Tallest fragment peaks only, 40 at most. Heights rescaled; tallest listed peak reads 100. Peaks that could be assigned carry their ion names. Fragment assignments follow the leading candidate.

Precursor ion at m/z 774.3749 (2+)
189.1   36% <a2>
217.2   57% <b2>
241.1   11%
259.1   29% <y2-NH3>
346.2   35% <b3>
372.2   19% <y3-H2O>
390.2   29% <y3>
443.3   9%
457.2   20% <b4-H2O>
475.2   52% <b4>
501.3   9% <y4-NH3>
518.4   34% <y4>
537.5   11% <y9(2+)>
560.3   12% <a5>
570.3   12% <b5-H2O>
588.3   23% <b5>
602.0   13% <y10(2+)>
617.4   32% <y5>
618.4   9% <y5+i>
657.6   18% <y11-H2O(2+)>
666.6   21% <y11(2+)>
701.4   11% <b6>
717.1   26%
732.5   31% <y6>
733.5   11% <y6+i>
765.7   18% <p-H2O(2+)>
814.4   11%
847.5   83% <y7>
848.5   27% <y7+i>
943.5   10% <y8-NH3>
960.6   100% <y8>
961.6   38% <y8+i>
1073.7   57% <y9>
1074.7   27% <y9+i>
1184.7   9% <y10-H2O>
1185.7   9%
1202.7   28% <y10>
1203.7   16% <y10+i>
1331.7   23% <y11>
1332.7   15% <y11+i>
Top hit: SEEELLDDVKNEK
Chance of being right: 99%
Modifications: none
Formula: C64H106N16O28
Calculated mass: 1546.7362 Da
Explained intensity: 94%
Bonds covered: 9 of 12
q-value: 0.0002
Measured neutral mass: 1546.735 Da
Residues the ladder does not order: S1-E2, N11-K13

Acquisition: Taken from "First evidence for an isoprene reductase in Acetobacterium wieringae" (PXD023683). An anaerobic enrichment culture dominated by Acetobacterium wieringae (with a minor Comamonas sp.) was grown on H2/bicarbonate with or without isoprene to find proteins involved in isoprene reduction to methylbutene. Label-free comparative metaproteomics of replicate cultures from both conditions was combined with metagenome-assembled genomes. Experimental condition: organism: enrichment culture (Acetobacterium wieringae and Comamonas sp.); material: cells; medium: H2/bicarbonate minimal medium; treatment: no isoprene; time: 10 days. The peptides come from proteins digested with trypsin. Instrument: Orbitrap Fusion Lumos (fragmentation by HCD). Fragment m/z values are accurate only to about 0.5.